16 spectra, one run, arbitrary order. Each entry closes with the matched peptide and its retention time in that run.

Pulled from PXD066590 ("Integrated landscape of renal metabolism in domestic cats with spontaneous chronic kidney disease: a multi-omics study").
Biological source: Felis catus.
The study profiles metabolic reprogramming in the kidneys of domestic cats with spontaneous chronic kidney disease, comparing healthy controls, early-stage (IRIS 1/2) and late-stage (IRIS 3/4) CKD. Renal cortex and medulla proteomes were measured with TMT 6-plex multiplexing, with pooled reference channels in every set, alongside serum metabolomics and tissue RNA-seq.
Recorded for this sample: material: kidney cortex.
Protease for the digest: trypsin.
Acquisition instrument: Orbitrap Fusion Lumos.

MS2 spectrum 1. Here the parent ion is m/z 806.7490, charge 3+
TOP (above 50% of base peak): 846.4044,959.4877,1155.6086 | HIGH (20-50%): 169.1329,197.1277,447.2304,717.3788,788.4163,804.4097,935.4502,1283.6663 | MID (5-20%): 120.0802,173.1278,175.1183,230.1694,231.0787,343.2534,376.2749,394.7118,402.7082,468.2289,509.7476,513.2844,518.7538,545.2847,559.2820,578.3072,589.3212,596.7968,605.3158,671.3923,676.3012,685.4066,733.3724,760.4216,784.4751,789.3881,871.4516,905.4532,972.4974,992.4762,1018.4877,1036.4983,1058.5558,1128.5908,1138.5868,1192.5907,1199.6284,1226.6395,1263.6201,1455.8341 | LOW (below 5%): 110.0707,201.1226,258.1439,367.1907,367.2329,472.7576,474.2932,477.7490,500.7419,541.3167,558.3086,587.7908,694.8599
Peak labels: 175.1183 y1 +R, 447.2304 y5, 676.3012 y7 +ND, 789.3881 y8 +L, 846.4044 y9 +G, 959.4877 y10 +I, 1058.5558 y11 +V, 1155.6086 y12 +P, 578.3072 y12++, 1226.6395 y13 +A, 1283.6663 y14 +G, 343.2534 b1 +[TMT6plex]-I, 474.2932 b2 +M, 589.3212 b3 +D, 717.3788 b4 +Q, 788.4163 b5 +A, 935.4502 b6 +M[Oxidation], 1036.4983 b7 +T, 1192.5907 b9 +VG, 1263.6201 b10 +A, 1138.5868 y12-NH3, 605.3158 y13-NH3++, 871.4516 b6-CH4SO, 972.4974 b7-CH4SO, 1018.4877 b7-H2O, 1128.5908 b9-CH4SO, 1199.6284 b10-CH4SO, 760.4216 a5, 169.1329 PV-CO internal, 173.1278 TV-CO internal, 197.1277 PV internal, 201.1226 TV internal, 258.1439 TVG internal, 367.2329 PVIG internal, 230.1694 cleaved tag
Interpretation: [TMT6plex]-IMDQAM[Oxidation]TVGAPVIGLNDSGGAR
Confidence in the match: 0.95
Also possible: -
Recorded at 131.1 min

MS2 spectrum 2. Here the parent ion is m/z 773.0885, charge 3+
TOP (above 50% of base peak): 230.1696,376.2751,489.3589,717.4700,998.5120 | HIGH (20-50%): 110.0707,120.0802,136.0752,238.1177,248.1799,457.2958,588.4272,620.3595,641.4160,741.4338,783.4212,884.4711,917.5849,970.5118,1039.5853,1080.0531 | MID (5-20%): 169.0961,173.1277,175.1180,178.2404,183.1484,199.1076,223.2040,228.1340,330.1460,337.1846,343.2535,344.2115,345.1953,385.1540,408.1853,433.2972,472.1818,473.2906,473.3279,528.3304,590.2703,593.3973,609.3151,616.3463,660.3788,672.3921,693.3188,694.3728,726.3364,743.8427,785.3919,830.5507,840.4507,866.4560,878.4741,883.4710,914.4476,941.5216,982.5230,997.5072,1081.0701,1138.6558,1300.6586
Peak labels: 376.2751 y1 +K[TMT6plex], 489.3589 y2 +L, 588.4272 y3 +V, 717.4700 y4 +E, 830.5507 y5 +I, 917.5849 y6 +S, 660.3788 y10++, 344.2115 b1 +[TMT6plex]-N, 457.2958 b2 +L, 620.3595 b3 +Y, 783.4212 b4 +Y, 884.4711 b5 +T, 998.5120 b6 +N, 840.4507 y13-H2O++, 866.4560 b5-H2O, 970.5118 a6, 136.0752 imm(Y), 230.1696 cleaved tag
Interpretation: [TMT6plex]-NLYYTNPGTM[Oxidation]SIEVLK[TMT6plex]
Confidence in the match: 0.99
Also possible: -
Recorded at 125.5 min

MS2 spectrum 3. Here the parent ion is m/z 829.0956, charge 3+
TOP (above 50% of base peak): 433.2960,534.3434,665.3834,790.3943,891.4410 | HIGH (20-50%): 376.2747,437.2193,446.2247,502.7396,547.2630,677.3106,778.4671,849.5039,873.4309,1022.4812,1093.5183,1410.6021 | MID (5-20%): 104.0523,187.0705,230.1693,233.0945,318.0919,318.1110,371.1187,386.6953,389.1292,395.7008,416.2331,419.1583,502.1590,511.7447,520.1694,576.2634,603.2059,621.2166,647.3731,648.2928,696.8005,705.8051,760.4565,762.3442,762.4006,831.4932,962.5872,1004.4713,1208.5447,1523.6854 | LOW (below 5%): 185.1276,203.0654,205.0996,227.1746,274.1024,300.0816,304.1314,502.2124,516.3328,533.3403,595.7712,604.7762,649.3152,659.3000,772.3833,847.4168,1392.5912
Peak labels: 376.2747 y1 +K[TMT6plex], 433.2960 y2 +G, 534.3434 y3 +T, 665.3834 y4 +M, 778.4671 y5 +L, 849.5039 y6 +A, 962.5872 y7 +L, 416.2331 b2 +[TMT6plex]-AD, 576.2634 b3 +C[Carbamidomethyl], 677.3106 b4 +T, 790.3943 b5 +I, 891.4410 b6 +T, 1022.4812 b7 +M, 1093.5183 b8 +A, 1208.5447 b9 +D, 1410.6021 b11 +SD, 1523.6854 b12 +L, 516.3328 y3-H2O, 647.3731 y4-H2O, 760.4565 y5-H2O, 831.4932 y6-H2O, 659.3000 b4-H2O, 772.3833 b5-H2O, 873.4309 b6-H2O, 1004.4713 b7-H2O, 1392.5912 b11-H2O, 649.3152 a4, 762.4006 a5, 185.1276 LA internal, 187.0705 AD internal, 203.0654 DS internal, 205.0996 TM-CO internal, 227.1746 LL internal, 233.0945 TM internal, 274.1024 ADS internal, 300.0816 DSD-H2O internal, 304.1314 TMA internal, 318.0919 DSD internal, 318.1110 MAD internal, 389.1292 ADSD internal, 419.1583 TMAD internal, 104.0523 imm(M), 230.1693 cleaved tag
Interpretation: [TMT6plex]-ADC[Carbamidomethyl]TITMADSDLLALMTGK[TMT6plex]
Confidence in the match: 0.99
Also possible: -
Recorded at 160.6 min

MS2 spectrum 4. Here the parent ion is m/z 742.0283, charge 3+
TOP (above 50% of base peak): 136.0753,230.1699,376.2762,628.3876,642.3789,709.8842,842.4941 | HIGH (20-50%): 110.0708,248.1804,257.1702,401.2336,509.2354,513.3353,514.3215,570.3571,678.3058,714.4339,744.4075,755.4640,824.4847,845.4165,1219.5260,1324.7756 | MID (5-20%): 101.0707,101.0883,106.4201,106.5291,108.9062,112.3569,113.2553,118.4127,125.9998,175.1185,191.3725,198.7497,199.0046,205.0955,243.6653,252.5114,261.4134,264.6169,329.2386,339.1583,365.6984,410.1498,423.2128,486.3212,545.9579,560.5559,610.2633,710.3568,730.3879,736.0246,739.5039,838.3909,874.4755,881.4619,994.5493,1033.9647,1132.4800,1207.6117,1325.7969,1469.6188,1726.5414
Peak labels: 376.2762 y1 +K[TMT6plex], 513.3353 y2 +H, 257.1702 y2++, 570.3571 y3 +G, 730.3879 y4 +C[Carbamidomethyl], 365.6984 y4++, 845.4165 y5 +D, 423.2128 y5++, 509.2354 y7++ +GD, 1132.4800 y8 +D, 1219.5260 y9 +S, 610.2633 y9++, 1469.6188 y11 +SY, 401.2336 b2 +[TMT6plex]-GN, 514.3215 b3 +I, 642.3789 b4 +Q, 755.4640 b5 +L, 842.4941 b6 +S, 1207.6117 b9 +YSD, 824.4847 b6-H2O, 486.3212 a3, 736.0246 precursor-H2O+++, 101.0707 imm(Q), 110.0708 imm(H), 136.0753 imm(Y), 230.1699 cleaved tag
Interpretation: [TMT6plex]-GNIQLSYSDGDDC[Carbamidomethyl]GHK[TMT6plex]
Confidence in the match: 0.99
Also possible: -
Recorded at 44.7 min

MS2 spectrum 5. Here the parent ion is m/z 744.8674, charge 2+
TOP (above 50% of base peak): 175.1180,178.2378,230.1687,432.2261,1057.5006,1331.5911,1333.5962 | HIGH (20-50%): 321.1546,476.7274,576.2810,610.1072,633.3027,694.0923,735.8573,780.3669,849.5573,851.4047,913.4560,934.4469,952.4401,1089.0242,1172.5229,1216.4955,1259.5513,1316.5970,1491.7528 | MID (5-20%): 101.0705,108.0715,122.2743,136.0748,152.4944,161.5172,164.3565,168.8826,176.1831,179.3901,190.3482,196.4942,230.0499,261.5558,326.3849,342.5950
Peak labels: 175.1180 y1 +R, 913.4560 y8, 1057.5006 y10 +SG, 1172.5229 y11 +D, 432.2261 b2 +[TMT6plex]-SD, 576.2810 b4 +SG, 633.3027 b5 +G, 780.3669 b6 +F, 851.4047 b7 +A, 952.4401 b8 +T, 321.1546 y2-NH3, 476.7274 y9-H2O++, 934.4469 b8-H2O, 735.8573 precursor-H2O++, 101.0705 imm(Q), 136.0748 imm(Y), 230.1687 cleaved tag
Interpretation: [TMT6plex]-SDSGGFATQAYR
Confidence in the match: 0.99
Also possible: -
Recorded at 33.1 min

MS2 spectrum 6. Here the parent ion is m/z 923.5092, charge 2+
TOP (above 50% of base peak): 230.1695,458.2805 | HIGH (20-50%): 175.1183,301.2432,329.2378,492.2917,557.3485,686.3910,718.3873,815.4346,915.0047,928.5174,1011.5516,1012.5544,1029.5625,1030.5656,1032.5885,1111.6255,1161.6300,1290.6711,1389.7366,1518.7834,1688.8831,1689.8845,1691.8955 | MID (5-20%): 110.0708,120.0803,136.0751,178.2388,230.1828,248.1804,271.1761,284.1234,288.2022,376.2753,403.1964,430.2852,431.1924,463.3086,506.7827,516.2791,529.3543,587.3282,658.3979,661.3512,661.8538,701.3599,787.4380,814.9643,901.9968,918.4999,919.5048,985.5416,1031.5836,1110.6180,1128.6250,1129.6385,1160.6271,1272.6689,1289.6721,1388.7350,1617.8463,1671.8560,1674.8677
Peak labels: 175.1183 y1 +R, 288.2022 y2 +L, 492.2917 y4 +GF, 718.3873 y6 +PE, 918.4999 y8 +TV, 1031.5836 y9 +I, 1160.6271 y10 +E, 1289.6721 y11 +E, 1388.7350 y12 +V, 329.2378 b1 +[TMT6plex]-V, 458.2805 b2 +E, 557.3485 b3 +V, 686.3910 b4 +E, 815.4346 b5 +E, 928.5174 b6 +I, 1029.5625 b7 +T, 1128.6250 b8 +V, 271.1761 y2-NH3, 701.3599 y6-NH3, 1011.5516 b7-H2O, 1110.6180 b8-H2O, 301.2432 a1, 430.2852 a2, 529.3543 a3, 658.3979 a4, 787.4380 a5, 915.0047 precursor-NH3++, 284.1234 PEG internal, 431.1924 PEGF internal, 120.0803 imm(F), 230.1695 cleaved tag, 1012.5544 b7-H2O 13C, 1030.5656 b7 13C, 1032.5885 y9 13C
Interpretation: [TMT6plex]-VEVEEITVPEGFLR
Confidence in the match: 0.99
Also possible: -
Recorded at 144.5 min

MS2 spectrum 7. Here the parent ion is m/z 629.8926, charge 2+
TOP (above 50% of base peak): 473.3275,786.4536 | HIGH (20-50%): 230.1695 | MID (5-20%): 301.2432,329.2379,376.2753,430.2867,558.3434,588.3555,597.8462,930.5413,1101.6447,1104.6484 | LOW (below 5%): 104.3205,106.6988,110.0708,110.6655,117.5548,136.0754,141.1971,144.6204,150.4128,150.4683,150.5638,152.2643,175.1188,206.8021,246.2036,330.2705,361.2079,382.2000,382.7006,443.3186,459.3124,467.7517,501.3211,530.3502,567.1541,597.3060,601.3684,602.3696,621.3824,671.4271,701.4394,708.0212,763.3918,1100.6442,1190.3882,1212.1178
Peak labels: 376.2753 y1 +K[TMT6plex], 473.3275 y2 +P, 588.3555 y3 +D, 701.4394 y4 +L, 930.5413 y6 +TQ, 329.2379 b1 +[TMT6plex]-V, 430.2867 b2 +T, 558.3434 b3 +Q, 671.4271 b4 +L, 786.4536 b5 +D, 301.2432 a1, 530.3502 a3, 621.3824 precursor-NH3++, 230.1695 cleaved tag
Interpretation: [TMT6plex]-VTQLDPK[TMT6plex]
Confidence in the match: 0.99
Also possible: -
Recorded at 48.1 min

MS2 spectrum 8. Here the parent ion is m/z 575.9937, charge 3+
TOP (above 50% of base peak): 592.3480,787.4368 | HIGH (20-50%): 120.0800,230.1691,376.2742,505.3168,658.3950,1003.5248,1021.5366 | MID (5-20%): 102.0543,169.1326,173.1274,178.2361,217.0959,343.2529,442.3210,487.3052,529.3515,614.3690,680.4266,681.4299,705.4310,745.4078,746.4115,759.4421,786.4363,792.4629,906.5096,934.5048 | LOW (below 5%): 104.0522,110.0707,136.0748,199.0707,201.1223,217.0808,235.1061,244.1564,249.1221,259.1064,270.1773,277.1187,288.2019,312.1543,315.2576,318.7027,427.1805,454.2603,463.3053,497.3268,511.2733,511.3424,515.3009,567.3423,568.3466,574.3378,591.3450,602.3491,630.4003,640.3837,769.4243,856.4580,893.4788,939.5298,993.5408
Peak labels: 376.2742 y1 +K[TMT6plex], 505.3168 y2 +E, 592.3480 y3 +S, 705.4310 y4 +I, 792.4629 y5 +S, 939.5298 y6 +F, 343.2529 b1 +[TMT6plex]-L, 442.3210 b2 +V, 529.3515 b3 +S, 658.3950 b4 +E, 787.4368 b5 +E, 934.5048 b6 +F, 1021.5366 b7 +S, 487.3052 y2-H2O, 244.1564 y2-H2O++, 574.3378 y3-H2O, 511.3424 b3-H2O, 640.3837 b4-H2O, 769.4243 b5-H2O, 1003.5248 b7-H2O, 315.2576 a1, 630.4003 a4, 759.4421 a5, 906.5096 a6, 993.5408 a7, 173.1274 SI-CO internal, 199.0707 SE-H2O internal, 201.1223 SI internal, 217.0808 SE internal, 217.0959 FS-H2O internal, 235.1061 FS internal, 249.1221 EF-CO internal, 259.1064 EF-H2O internal, 277.1187 EF internal, 102.0543 imm(E), 120.0800 imm(F), 230.1691 cleaved tag
Interpretation: [TMT6plex]-LVSEEFSISEK[TMT6plex]
Confidence in the match: 0.99
Also possible: -
Recorded at 118.0 min

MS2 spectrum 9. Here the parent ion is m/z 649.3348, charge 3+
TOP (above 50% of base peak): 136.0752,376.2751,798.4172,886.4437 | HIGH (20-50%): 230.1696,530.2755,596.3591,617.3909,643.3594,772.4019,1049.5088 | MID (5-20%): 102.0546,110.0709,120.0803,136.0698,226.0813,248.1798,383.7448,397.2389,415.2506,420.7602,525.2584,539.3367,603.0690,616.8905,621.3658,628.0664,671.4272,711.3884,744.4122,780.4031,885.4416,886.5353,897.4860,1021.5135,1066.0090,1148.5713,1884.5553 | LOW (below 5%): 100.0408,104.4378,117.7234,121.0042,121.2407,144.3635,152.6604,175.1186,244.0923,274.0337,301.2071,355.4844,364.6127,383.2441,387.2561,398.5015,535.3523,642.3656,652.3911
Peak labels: 376.2751 y1 +K[TMT6plex], 539.3367 y2 +Y, 596.3591 y3 +G, 711.3884 y4 +D, 798.4172 y5 +S, 897.4860 y6 +V, 415.2506 b2 +[TMT6plex]-QG, 530.2755 b3 +D, 643.3594 b4 +L, 772.4019 b5 +E, 886.4437 b6 +N, 1049.5088 b7 +Y, 1148.5713 b8 +V, 780.4031 y5-H2O, 397.2389 b2-H2O, 387.2561 a2, 744.4122 a5, 1021.5135 a7, 226.0813 EN-H2O internal, 244.0923 EN internal, 102.0546 imm(E), 136.0752 imm(Y), 230.1696 cleaved tag
Interpretation: [TMT6plex]-QGDLENYVSDGYK[TMT6plex]
Confidence in the match: 0.99
Also possible: -
Recorded at 99.5 min

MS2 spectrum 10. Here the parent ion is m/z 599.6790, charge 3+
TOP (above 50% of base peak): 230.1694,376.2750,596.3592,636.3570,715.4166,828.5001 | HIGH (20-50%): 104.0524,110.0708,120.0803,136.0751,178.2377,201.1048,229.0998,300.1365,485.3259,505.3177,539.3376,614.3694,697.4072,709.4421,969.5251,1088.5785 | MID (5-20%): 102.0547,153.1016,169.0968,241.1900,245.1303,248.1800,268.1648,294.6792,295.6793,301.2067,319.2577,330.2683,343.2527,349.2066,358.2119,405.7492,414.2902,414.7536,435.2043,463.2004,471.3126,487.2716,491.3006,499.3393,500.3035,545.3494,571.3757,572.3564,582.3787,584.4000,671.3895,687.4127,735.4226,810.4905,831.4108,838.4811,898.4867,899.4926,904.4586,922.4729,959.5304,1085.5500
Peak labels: 376.2750 y1 +K[TMT6plex], 539.3376 y2 +Y, 596.3592 y3 +G, 709.4421 y4 +L, 838.4811 y5 +E, 969.5251 y6 +M, 301.2067 b1 +[TMT6plex]-A, 414.2902 b2 +L, 485.3259 b3 +A, 614.3694 b4 +E, 715.4166 b5 +T, 828.5001 b6 +L, 1088.5785 b8 +ME, 697.4072 b5-H2O, 810.4905 b6-H2O, 245.1303 LM internal, 102.0547 imm(E), 104.0524 imm(M), 136.0751 imm(Y), 230.1694 cleaved tag
Interpretation: [TMT6plex]-ALAETLMELGYK[TMT6plex]
Confidence in the match: 0.99
Also possible: -
Recorded at 150.2 min

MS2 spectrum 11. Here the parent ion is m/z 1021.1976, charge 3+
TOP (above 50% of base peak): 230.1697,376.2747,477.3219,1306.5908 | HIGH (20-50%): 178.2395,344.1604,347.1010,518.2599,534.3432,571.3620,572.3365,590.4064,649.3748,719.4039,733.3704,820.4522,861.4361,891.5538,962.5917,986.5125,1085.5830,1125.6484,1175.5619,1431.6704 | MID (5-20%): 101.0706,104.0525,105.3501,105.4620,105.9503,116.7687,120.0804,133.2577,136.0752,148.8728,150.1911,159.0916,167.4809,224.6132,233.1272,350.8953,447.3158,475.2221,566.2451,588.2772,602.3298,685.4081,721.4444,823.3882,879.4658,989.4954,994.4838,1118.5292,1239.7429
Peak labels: 376.2747 y1 +K[TMT6plex], 477.3219 y2 +T, 590.4064 y3 +L, 721.4444 y4 +M, 891.5538 y6 +GI, 962.5917 y7 +A, 1125.6484 y8 +Y, 602.3298 b4, 733.3704 b5 +M, 861.4361 b6 +Q, 989.4954 b7 +Q, 1118.5292 b8 +E, 1175.5619 b9 +G, 1306.5908 b10 +M, 518.2599 PYTGV internal, 101.0706 imm(Q), 104.0525 imm(M), 136.0752 imm(Y), 230.1697 cleaved tag
Interpretation: [TMT6plex]-TVDGMQQEGMPYTGVLYAGIMLTK[TMT6plex]
Confidence in the match: 0.99
Also possible: -
Recorded at 157.1 min

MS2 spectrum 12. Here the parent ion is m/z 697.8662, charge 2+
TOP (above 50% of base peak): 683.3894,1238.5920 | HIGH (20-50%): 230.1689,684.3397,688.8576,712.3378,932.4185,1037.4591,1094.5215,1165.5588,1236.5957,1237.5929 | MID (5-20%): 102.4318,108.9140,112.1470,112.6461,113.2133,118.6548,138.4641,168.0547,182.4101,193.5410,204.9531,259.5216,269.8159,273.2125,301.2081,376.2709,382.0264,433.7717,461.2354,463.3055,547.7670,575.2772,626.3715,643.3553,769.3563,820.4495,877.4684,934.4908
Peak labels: 376.2709 y1 +K[TMT6plex], 463.3055 y2 +S, 626.3715 y3 +Y, 683.3894 y4 +G, 820.4495 y5 +H, 877.4684 y6 +G, 934.4908 y7 +G, 1094.5215 y8 +C[Carbamidomethyl], 547.7670 y8++, 301.2081 b1 +[TMT6plex]-A, 461.2354 b2 +C[Carbamidomethyl], 575.2772 b4 +GG, 712.3378 b5 +H, 769.3563 b6 +G, 932.4185 b7 +Y, 273.2125 a1, 684.3397 a5, 688.8576 precursor-H2O++, 230.1689 cleaved tag
Interpretation: [TMT6plex]-AC[Carbamidomethyl]GGHGYSK[TMT6plex]
Confidence in the match: 0.99
Also possible: -
Recorded at 19.5 min

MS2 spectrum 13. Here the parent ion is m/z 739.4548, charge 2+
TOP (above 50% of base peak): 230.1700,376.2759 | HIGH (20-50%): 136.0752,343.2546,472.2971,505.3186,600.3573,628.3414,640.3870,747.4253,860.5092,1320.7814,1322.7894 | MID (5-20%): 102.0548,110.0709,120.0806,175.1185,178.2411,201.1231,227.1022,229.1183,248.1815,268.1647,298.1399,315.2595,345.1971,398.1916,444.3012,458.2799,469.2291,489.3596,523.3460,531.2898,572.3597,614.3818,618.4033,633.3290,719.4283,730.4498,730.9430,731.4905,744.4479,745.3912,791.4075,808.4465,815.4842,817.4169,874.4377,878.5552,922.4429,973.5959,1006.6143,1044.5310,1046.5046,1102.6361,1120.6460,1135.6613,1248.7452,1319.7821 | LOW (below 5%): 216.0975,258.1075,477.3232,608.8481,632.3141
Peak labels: 376.2759 y1 +K[TMT6plex], 505.3186 y2 +E, 618.4033 y3 +L, 731.4905 y4 +L, 878.5552 y5 +F, 1006.6143 y6 +Q, 1135.6613 y7 +E, 343.2546 b1 +[TMT6plex]-I, 472.2971 b2 +E, 600.3573 b3 +Q, 747.4253 b4 +F, 860.5092 b5 +L, 973.5959 b6 +L, 1102.6361 b7 +E, 315.2595 a1, 444.3012 a2, 572.3597 a3, 719.4283 a4, 730.4498 precursor-H2O++, 730.9430 precursor-NH3++, 258.1075 EQ internal, 102.0548 imm(E), 120.0806 imm(F), 230.1700 cleaved tag
Interpretation: [TMT6plex]-IEQFLLEK[TMT6plex]
Confidence in the match: 0.99
Also possible: -
Recorded at 139.5 min

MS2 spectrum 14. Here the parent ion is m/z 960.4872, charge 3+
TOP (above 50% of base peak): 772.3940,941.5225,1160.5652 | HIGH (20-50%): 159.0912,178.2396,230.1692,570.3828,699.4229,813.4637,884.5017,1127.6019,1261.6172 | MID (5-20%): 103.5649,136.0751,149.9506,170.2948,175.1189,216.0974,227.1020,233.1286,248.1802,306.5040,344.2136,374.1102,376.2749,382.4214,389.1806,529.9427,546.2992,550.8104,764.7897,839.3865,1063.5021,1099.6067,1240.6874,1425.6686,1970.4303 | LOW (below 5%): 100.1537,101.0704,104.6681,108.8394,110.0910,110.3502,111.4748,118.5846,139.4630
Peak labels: 175.1189 y1 +R, 546.2992 y5, 772.3940 y7 +PE, 1160.5652 y10 +PYQ, 1261.6172 y11 +T, 344.2136 b1 +[TMT6plex]-N, 570.3828 b3 +LL, 699.4229 b4 +E, 813.4637 b5 +N, 884.5017 b6 +A, 941.5225 b7 +G, 1127.6019 b8 +W, 1240.6874 b9 +I, 1099.6067 a8, 216.0974 SQ internal, 227.1020 PE internal, 389.1806 PYQ internal, 101.0704 imm(Q), 136.0751 imm(Y), 159.0912 imm(W), 230.1692 cleaved tag
Interpretation: [TMT6plex]-NLLENAGWISQYTPYQPEVSQGR
Confidence in the match: 0.99
Also possible: -
Recorded at 147.8 min

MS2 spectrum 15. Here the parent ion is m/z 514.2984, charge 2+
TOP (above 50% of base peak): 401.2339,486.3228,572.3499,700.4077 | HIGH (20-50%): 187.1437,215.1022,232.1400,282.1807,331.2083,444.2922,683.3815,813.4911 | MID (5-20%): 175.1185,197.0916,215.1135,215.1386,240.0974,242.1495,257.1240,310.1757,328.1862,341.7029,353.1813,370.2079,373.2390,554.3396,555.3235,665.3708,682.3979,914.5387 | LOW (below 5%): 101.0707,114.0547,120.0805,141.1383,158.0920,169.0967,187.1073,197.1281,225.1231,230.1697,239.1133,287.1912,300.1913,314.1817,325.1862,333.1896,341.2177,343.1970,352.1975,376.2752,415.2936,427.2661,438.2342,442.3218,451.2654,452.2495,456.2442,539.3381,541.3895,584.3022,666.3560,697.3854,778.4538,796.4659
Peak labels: 175.1185 y1 +R, 232.1400 y2 +G, 331.2083 y3 +V, 444.2922 y4 +L, 572.3499 y5 +Q, 700.4077 y6 +Q, 813.4911 y7 +L, 914.5387 y8 +T, 114.0547 b1 +[Acetyl]-A, 215.1022 b2 +T, 328.1862 b3 +L, 456.2442 b4 +Q, 584.3022 b5 +Q, 697.3854 b6 +L, 158.0920 y1-NH3, 215.1135 y2-NH3, 314.1817 y3-NH3, 427.2661 y4-NH3, 555.3235 y5-NH3, 683.3815 y6-NH3, 197.0916 b2-H2O, 310.1757 b3-H2O, 438.2342 b4-H2O, 187.1073 a2, 300.1913 a3, 187.1437 TL-CO internal, 197.1281 TL-H2O internal, 215.1386 TL internal, 242.1495 LQ internal, 257.1240 QQ internal, 325.1862 TLQ-H2O internal, 341.2177 QLV internal, 343.1970 TLQ internal, 370.2079 LQQ internal, 101.0707 imm(Q)
Interpretation: [Acetyl]-ATLQQLVGR
Confidence in the match: 0.99
Also possible: -
Recorded at 121.2 min

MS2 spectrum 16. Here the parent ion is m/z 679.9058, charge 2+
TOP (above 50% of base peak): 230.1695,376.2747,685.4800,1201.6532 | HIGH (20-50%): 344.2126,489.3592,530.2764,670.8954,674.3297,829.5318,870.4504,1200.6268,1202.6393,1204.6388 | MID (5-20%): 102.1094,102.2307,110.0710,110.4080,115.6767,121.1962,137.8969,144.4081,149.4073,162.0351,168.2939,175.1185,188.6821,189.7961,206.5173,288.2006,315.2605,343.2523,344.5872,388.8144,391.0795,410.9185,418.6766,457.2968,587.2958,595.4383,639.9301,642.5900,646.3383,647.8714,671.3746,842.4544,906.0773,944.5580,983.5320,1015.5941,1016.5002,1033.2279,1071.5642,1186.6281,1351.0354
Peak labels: 376.2747 y1 +K[TMT6plex], 489.3592 y2 +L, 685.4800 y4 +PV, 829.5318 y6 +GS, 944.5580 y7 +D, 1015.5941 y8 +A, 344.2126 b1 +[TMT6plex]-N, 530.2764 b3 +AD, 587.2958 b4 +G, 674.3297 b5 +S, 870.4504 b7 +PV, 983.5320 b8 +L, 646.3383 a5, 842.4544 a7, 670.8954 precursor-H2O++, 230.1695 cleaved tag
Interpretation: [TMT6plex]-NADGSPVLK[TMT6plex]
Confidence in the match: 0.99
Also possible: -
Recorded at 37.7 min